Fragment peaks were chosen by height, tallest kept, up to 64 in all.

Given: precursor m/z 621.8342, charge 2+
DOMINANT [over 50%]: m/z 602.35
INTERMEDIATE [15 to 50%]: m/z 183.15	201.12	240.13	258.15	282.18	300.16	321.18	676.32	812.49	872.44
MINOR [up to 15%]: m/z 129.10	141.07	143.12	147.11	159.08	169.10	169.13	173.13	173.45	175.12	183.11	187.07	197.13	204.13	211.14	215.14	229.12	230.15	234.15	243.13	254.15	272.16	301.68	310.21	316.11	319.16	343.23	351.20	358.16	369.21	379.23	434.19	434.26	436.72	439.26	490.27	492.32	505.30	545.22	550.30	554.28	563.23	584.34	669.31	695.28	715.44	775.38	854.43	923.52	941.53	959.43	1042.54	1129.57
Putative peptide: ISGLPVIEDDGK (0.99)
Matched intensity: 36%
Bonds covered: 11 of 11
Protein's organism: Fusobacterium nucleatum
Stretches of unproven order: none
Fragment matches:
m/z 129.10: y1-H2O+
m/z 147.11: y1+
m/z 173.13: a2+
m/z 183.11: b2-H2O+
m/z 201.12: b2+
m/z 204.13: y2+
m/z 230.15: a3+
m/z 240.13: b3-H2O+
m/z 258.15: b3+
m/z 310.21: int(LPV)
m/z 319.16: y3+
m/z 358.16: int(IED)
m/z 434.19: y4+
m/z 436.72: y8++
m/z 439.26: int(PVIE)
m/z 545.22: y5-H2O+
m/z 554.28: int(PVIED)
m/z 563.23: y5+
m/z 669.31: int(PVIEDD)
m/z 676.32: y6+
m/z 775.38: y7+
m/z 854.43: y8-H2O+
m/z 872.44: y8+
m/z 1042.54: y10+
m/z 1129.57: y11+

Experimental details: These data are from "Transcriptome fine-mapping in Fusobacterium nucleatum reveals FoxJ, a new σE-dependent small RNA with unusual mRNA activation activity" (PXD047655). Sample source (organism): Fusobacterium nucleatum subsp. nucleatum ATCC 23726. Sample details: strain: ATCC 23726; material: cells; genome: NZ_CP028109.1. Digestion was done with trypsin. Tandem mass spectra were obtained on Orbitrap Fusion by means of HCD fragmentation.